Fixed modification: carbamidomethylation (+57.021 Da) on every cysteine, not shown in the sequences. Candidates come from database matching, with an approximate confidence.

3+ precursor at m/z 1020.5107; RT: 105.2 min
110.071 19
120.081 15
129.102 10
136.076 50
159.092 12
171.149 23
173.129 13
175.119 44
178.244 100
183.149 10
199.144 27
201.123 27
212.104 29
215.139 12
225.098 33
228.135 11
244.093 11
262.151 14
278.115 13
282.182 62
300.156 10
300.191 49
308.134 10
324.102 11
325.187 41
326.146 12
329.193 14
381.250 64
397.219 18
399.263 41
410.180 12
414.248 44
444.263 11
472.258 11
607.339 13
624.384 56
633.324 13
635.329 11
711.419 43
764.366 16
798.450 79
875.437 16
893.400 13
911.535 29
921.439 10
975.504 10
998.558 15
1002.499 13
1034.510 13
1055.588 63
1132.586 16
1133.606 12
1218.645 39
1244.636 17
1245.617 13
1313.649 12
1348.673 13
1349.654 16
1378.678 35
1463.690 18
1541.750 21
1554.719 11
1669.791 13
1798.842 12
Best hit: VVTVVPNLFYEEQYCYGSLSSPLPAAR (confidence 0.99)
Calculated mass: 3058.5110 Da
Mass error: -0.2 ppm
Bond coverage: 16 of 26
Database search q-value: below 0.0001
Source protein: Xylose isomerase (Moth_2026, Q2RGW7)
Neutral mass: 3058.510 Da
Residues whose order the peaks leave open: V5-E11, P22-L23, P24-A26
Fragment annotation:
798.45 → y8
381.25 → b4-H2O
1055.59 → y11
282.18 → b3-H2O
624.38 → y6
136.08 → immonium Y
300.19 → b3
414.25 → y4
175.12 → y1
711.42 → y7
325.19 → PNL internal
399.26 → b4
1218.65 → y12
1378.68 → y13
911.54 → y9
212.10 → PN internal
199.14 → b2
201.12 → VT internal
171.15 → a2
1541.75 → y14
397.22 → y4-NH3
1244.64 → b11-NH3
764.37 → PNLFYE internal
120.08 → immonium F
998.56 → y10
1669.79 → y15
173.13 → VT-CO internal
1798.84 → y16
472.26 → PNLF internal
324.10 → YC internal
228.14 → NL internal
Likely interfering peptide: GTHNPWEVLFGGAQVNSEGTVLEEESLR [z=3] - b4 410.18, y5 633.32, b9 1034.51, y10 1132.59

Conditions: The sample was obtained from Moorella thermoacetica ATCC 39073. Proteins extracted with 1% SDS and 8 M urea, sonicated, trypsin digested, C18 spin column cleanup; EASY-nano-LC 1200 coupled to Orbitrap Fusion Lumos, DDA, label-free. Recorded for this sample: strain: ATCC 39073. The sample was digested using trypsin. Fragmentation: HCD; instrument: Orbitrap Fusion Lumos.